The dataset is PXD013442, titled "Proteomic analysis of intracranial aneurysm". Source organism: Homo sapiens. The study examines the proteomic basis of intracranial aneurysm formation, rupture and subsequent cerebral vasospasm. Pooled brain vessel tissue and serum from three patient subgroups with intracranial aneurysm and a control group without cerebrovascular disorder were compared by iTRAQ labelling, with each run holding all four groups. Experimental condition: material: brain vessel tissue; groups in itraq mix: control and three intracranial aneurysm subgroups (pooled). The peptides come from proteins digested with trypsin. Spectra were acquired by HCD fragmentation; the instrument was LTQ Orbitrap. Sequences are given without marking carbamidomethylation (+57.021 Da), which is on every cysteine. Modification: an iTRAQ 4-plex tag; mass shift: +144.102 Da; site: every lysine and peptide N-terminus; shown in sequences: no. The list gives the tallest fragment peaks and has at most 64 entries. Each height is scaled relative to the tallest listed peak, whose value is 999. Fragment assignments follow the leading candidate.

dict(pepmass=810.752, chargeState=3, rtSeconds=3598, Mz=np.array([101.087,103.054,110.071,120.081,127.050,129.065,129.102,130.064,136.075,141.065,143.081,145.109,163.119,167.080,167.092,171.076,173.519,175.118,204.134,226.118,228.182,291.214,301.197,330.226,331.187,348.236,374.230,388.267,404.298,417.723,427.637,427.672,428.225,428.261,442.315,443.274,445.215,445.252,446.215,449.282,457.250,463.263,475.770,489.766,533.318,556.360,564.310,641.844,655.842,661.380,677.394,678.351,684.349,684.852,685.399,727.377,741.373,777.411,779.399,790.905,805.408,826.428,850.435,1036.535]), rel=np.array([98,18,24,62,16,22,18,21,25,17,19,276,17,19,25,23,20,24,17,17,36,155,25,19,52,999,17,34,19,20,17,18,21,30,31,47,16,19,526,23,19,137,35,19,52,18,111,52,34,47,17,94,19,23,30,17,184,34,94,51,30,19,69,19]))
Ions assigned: {"291.214": "y(1)", "348.236": "y(2)", "463.263": "y(3)", "564.310": "y(4)", "678.351": "y(5)", "779.399": "y(6)", "850.435": "y(7)", "331.187": "b(1)", "446.215": "b(2)", "489.766": "b(5)^2", "655.842": "b(8)^2", "684.349": "b(9)^2", "741.373": "b(10)^2", "790.905": "b(11)^2", "826.428": "b(12)^2", "330.226": "y(2)-H2O", "445.252": "y(3)-H2O", "533.318": "internal-PYK", "661.380": "internal-PYKQ", "120.081": "immonium F", "136.075": "immonium Y", "145.109": "tag ion", "684.852": "b(9)^2 iso1"}
Assignment: WDPYKQGFGNVATNTDGK
Confidence in the match: very strong, 99%
Modified residues: only the fixed ones | Formula: C101[13C]9H164N27[15N]3O32 | Calculated mass: 2429.2341 Da | Matched intensity: 75% | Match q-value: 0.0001 | From protein: Fibrinogen beta chain (FGB, P02675) | Location: 296-313 | Protein's organism: Homo sapiens | Neutral mass: 2429.234 Da | Order not shown by the fragments: P3-K5, Q6-F8